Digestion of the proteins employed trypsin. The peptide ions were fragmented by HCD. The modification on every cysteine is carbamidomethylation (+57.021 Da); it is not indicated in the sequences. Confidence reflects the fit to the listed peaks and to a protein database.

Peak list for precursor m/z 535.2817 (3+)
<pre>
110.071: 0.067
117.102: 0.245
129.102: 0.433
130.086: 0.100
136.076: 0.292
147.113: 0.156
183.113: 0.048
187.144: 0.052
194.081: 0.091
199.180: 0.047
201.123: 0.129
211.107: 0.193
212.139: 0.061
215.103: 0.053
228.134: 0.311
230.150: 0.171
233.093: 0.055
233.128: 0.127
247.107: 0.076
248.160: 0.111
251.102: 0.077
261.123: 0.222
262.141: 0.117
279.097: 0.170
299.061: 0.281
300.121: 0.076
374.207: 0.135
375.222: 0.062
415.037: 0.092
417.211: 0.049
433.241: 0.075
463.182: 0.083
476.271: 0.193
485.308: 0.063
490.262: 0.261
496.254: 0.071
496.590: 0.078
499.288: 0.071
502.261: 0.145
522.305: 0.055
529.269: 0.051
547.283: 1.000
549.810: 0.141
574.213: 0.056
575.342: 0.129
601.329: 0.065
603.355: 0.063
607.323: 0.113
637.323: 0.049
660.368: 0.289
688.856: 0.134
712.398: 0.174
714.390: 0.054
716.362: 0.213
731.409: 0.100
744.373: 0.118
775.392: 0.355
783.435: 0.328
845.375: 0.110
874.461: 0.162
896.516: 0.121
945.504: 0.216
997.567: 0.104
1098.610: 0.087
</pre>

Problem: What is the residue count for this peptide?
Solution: It has 14 residues.

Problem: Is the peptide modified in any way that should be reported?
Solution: Yes, record deamidation on N4.

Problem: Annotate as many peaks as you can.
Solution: 147.113: y1, 262.141: y2, 375.222: y3, 476.271: y4, 575.342: y5, 712.398: y6, 783.435: y7, 896.516: y8, 997.567: y9, 499.288: y9²⁺, 1098.610: y10, 549.810: y10²⁺, 607.323: y11²⁺, 688.856: y12²⁺, 502.261: y13³⁺, 228.134: b2, 129.102: y1-H2O, 130.086: y1-NH3, 744.373: y13-NH3²⁺, 211.107: b2-NH3, 110.071: H immonium, 136.076: Y immonium

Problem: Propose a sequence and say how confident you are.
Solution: {"VQYN(deam)TTIAHVTLDK": "99%"}